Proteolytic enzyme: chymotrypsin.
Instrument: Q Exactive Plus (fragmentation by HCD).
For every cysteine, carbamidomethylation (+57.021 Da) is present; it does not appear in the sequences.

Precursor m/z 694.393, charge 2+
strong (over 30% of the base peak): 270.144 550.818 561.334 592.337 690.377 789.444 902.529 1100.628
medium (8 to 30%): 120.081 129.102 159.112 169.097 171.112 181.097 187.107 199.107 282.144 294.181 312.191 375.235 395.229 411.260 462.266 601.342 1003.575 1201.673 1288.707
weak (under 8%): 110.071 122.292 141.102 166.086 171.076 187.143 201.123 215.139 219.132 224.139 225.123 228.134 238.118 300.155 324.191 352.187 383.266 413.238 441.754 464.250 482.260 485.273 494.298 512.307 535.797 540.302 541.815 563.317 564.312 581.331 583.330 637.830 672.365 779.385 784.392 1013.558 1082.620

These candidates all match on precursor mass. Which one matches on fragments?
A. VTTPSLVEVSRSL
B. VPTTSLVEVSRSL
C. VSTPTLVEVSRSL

C - VSTPTLVEVSRSL.

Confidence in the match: 0.99
Ions assigned: y(2) 219.132 | y(3) 375.235 | y(4) 462.266 | y(5) 561.334 | y(6) 690.377 | y(7) 789.444 | y(7)++ 395.229 | y(8) 902.529 | y(9) 1003.575 | y(10) 1100.628 | y(10)++ 550.818 | y(11) 1201.673 | y(11)++ 601.342 | y(12) 1288.707 | b(2) 187.107 | b(10) 1013.558 | y(2)-H2O 201.123 | y(6)-H2O 672.365 | y(10)-H2O 1082.620 | y(10)-H2O++ 541.815 | y(11)-H2O++ 592.337 | b(2)-H2O 169.097 | b(3)-H2O 270.144 | b(6)-H2O 581.331 | a(2) 159.112 | int(TP-CO) 171.112 | int(TP-H2O) 181.097 | int(TL-CO) 187.143 | int(TP) 199.107 | int(TL) 215.139 | int(TPT-H2O) 282.144 | int(PTL-H2O) 294.181 | int(TPT) 300.155 | int(PTL) 312.191 | int(PTLV) 411.260 | int(TPTL) 413.238 | int(PTLVE) 540.302